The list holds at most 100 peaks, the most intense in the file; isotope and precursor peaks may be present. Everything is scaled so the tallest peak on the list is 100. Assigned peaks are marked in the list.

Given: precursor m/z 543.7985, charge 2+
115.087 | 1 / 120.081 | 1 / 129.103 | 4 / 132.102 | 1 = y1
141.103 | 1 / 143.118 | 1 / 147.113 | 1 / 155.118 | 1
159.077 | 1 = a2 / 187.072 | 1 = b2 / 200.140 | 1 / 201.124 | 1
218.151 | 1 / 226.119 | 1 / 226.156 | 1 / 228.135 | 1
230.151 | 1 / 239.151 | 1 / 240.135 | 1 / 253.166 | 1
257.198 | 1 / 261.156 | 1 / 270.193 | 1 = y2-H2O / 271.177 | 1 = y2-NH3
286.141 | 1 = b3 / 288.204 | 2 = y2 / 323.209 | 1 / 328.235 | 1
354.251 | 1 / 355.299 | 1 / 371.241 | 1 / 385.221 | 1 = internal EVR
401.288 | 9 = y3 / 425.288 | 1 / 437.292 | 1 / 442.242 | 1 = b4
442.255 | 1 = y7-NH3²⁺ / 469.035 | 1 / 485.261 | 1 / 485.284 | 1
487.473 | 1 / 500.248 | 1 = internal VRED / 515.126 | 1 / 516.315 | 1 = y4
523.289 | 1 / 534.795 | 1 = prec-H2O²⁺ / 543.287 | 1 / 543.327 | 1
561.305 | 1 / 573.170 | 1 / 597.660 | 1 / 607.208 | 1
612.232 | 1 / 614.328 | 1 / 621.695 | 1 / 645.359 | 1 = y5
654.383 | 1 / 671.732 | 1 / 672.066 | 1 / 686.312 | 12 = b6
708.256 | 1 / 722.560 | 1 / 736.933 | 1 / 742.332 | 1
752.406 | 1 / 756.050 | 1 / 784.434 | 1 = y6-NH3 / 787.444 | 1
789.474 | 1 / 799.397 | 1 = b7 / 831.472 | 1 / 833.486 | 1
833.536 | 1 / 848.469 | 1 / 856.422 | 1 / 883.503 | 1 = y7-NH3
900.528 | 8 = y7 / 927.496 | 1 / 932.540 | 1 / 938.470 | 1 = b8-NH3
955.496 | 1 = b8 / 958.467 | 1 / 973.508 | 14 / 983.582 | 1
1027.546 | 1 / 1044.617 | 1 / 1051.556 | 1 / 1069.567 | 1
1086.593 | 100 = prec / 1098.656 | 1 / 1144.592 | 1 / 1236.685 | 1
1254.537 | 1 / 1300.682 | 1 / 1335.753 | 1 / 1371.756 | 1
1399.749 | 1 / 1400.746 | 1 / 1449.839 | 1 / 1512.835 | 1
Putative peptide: GEVREDLRL
Probability: 99%
Modifications: none
Share of listed intensity explained: 79%
Cleavages seen: 7 of 8
Protein match: Eukaryotic translation initiation factor 5A-1 (EIF5A, P63241)
Organism: Homo sapiens
Neutral mass: 1085.582 Da

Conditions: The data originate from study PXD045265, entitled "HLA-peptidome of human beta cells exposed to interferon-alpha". Material from Homo sapiens was analysed. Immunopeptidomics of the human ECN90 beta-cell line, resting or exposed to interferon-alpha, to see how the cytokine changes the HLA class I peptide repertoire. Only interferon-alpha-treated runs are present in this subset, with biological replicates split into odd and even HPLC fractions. Sample details: strain: ECN90 beta-cell line; material: pancreatic beta cells; treatment: interferon-alpha; fraction: odd HPLC fractions pool. Peptides analyzed as is, no protease digest. The data come from Q Exactive HF.